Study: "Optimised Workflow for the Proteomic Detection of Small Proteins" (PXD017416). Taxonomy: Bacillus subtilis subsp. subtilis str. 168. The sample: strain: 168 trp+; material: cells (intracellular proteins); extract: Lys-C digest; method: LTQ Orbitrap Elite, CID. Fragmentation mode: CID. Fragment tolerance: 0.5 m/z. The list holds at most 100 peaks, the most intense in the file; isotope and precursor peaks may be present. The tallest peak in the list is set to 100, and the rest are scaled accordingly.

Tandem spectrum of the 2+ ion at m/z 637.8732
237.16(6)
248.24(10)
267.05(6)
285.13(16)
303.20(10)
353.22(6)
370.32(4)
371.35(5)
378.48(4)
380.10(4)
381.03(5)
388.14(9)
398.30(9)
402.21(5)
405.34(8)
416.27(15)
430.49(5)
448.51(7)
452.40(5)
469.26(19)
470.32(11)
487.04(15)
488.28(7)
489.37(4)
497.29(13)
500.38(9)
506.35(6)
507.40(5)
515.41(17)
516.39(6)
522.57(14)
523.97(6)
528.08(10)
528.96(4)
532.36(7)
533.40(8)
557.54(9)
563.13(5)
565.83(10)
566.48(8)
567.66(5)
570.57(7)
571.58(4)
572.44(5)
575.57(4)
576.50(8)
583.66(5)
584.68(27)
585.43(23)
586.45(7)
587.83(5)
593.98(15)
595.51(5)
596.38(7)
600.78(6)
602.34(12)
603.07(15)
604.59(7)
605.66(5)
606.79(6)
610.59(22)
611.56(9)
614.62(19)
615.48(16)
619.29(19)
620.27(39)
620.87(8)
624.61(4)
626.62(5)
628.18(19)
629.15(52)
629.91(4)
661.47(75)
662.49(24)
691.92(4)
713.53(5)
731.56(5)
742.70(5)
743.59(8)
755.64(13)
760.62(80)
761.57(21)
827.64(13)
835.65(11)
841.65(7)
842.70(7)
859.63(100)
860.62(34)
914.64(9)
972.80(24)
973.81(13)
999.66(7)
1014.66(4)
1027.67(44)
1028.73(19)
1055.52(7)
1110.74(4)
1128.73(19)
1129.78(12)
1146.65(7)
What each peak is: 248.24 y2; 448.51 y4; 604.59 y5; 661.47 y6; 760.62 y7; 859.63 y8; 972.80 y9; 487.04 y9 2+; 522.57 y10 2+; 303.20 b4; 416.27 b5; 515.41 b6; 827.64 b9; 914.64 b10; 1027.67 b11; 1128.73 b12; 743.59 y7-NH3; 841.65 y8-H2O; 285.13 b4-H2O; 398.30 b5-H2O; 497.29 b6-H2O; 596.38 b7-H2O; 1110.74 b12-H2O; 999.66 a11; 629.15 prec-H2O 2+; 516.39 b6 iso1; 662.49 y6 iso1; 761.57 y7 iso1; 860.62 y8 iso1; 973.81 y9 iso1; 1028.73 b11 iso1; 1129.78 b12 iso1
Best match: GSSAIVVGRSITK
How sure: very strong
Other possibilities: none found
Formula: C54H99N17O18
Calculated monoisotopic mass: 1273.7354 Da
Error: -2.8 ppm
Intensity explained: 54%
From protein: Orotidine 5'-phosphate decarboxylase (pyrF, P25971)
Residues: 207-219
Stretches of unproven order: G1-S3